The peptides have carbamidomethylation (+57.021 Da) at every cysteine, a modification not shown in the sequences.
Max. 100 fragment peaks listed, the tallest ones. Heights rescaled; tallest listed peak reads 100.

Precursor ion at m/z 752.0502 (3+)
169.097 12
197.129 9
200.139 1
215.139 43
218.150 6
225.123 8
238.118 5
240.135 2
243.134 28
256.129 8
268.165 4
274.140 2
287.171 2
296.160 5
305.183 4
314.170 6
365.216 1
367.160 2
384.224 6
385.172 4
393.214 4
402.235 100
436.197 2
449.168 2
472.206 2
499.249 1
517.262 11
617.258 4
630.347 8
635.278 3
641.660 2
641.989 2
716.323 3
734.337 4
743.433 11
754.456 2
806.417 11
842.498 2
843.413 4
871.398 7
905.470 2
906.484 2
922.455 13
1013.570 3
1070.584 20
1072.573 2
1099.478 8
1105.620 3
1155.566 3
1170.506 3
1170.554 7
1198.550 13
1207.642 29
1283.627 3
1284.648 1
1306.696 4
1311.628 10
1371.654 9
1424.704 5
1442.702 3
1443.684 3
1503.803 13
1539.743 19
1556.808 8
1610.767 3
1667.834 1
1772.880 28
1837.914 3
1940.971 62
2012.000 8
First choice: ELAPASESYVHGGNVLIDPSAK
P(correct): 0.99
PTMs: none; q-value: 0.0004; Neutral mass: 2253.129 Da
Annotation: 169.097 = AP internal | 200.139 = y2-H2O | 215.139 = a2 | 218.150 = y2 | 225.123 = b2-H2O | 238.118 = PAS-H2O internal | 240.135 = APA internal | 243.134 = b2 | 256.129 = PAS internal | 287.171 = y3-H2O | 296.160 = b3-H2O | 305.183 = y3 | 314.170 = b3 | 384.224 = y4-H2O | 385.172 = PASE internal | 393.214 = b4-H2O | 402.235 = y4 | 472.206 = PASES internal | 499.249 = y5-H2O | 517.262 = y5 | 630.347 = y6 | 743.433 = y7 | 842.498 = y8 | 922.455 = y18^2 | 1013.570 = y10 | 1070.584 = y11 | 1207.642 = y12 | 1556.808 = y15 | 1667.834 = y16-H2O | 1772.880 = y17 | 1940.971 = y19 | 2012.000 = y20

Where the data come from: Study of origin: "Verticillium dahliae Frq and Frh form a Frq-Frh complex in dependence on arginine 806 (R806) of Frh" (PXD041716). The sample comes from Verticillium dahliae JR2. Enzyme: trypsin. The spectra were recorded on Q Exactive HF. Processing: isotope clusters collapsed and converted to charge 1; other peaks left as measured.